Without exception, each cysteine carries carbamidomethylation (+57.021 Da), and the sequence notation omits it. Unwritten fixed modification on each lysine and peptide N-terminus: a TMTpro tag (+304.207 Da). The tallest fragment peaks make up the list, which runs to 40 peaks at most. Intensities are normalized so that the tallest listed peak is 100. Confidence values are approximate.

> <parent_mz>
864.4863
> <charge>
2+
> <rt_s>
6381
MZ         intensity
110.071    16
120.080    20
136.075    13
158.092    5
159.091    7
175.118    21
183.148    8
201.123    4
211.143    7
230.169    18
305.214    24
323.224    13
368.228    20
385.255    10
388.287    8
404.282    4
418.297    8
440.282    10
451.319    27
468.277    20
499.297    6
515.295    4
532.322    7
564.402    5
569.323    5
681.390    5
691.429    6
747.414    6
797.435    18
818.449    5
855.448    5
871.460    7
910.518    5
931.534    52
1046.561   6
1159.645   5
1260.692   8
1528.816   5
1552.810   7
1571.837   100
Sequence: YTLDLAGGTFPLR (prob. 0.99)
Theoretical neutral mass: 1726.9579 Da; Mass error: +0.1 ppm; Share of listed intensity explained: 52%; Protein: Protein ELYS (Ahctf1, Q8CJF7); Protein positions: 331-343; Protein's organism: Mus musculus; Neutral mass: 1726.958 Da
Fragment ions: 120.080 -> imm. F; 136.075 -> imm. Y; 158.092 -> y(1)-NH3; 175.118 -> y(1); 183.148 -> int(PL-CO); 211.143 -> int(PL); 305.214 -> intact tag; 368.228 -> y(3)-NH3; 385.255 -> y(3); 440.282 -> a(1); 468.277 -> b(1); 515.295 -> y(4)-NH3; 532.322 -> y(4); 569.323 -> b(2); 747.414 -> y(7); 797.435 -> b(4); 818.449 -> y(8); 910.518 -> b(5); 931.534 -> y(9); 1046.561 -> y(10); 1159.645 -> y(11); 1260.692 -> y(12)

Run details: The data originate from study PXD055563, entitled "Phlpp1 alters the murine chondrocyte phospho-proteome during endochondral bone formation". Organism of origin: Mus musculus. Conditions of this sample: material: chondrocytes; extract: total protein (unenriched); fraction: 01. Digestion of the proteins employed trypsin. Data acquired on Orbitrap Fusion Lumos.